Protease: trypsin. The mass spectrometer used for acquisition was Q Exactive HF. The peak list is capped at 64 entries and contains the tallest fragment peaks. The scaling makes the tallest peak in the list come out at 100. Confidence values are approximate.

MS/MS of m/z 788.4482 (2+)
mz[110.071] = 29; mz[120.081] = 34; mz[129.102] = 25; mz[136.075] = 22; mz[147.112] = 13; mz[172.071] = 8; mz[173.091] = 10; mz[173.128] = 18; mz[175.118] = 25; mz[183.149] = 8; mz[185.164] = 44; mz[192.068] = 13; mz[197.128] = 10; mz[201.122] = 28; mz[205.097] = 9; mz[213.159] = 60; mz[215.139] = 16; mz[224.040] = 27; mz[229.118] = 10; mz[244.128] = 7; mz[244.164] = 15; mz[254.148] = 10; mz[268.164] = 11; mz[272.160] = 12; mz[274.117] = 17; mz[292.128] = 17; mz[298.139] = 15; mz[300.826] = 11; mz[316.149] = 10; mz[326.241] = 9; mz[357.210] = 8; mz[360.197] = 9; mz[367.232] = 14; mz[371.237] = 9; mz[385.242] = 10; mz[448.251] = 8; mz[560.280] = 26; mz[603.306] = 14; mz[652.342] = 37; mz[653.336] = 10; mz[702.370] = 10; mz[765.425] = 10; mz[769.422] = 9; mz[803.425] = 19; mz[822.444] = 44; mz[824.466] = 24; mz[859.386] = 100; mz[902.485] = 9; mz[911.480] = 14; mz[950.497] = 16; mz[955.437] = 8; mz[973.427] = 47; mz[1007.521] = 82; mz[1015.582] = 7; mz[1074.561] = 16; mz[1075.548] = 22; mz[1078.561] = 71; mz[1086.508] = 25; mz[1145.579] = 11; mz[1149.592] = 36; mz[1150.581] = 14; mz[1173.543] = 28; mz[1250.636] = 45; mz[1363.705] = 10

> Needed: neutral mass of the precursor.
The calculation (m/z − 1.00728) × 2 returns 1574.882 Da.

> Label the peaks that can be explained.
175.118: y1 +R
448.251: y4 +TTA
652.342: y6 +GF
765.425: y7 +I
822.444: y8 +G
950.497: y9 +Q
1007.521: y10 +G
1078.561: y11 +A
1149.592: y12 +A
1250.636: y13 +T
213.159: b2 +VL
326.241: b3 +I
185.164: a2
244.128: int(TAA)
357.210: int(ITAA)
120.081: Imm-F

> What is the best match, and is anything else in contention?
VLITAAGQGIGFTTAR (99%)

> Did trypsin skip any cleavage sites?
Missed cleavages: none.

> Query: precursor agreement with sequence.
Against the calculated m/z of 788.4463, the error is +2.4 ppm.

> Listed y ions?
y1, y4, y6, y7, y8, y9, y10, y11, y12 and y13.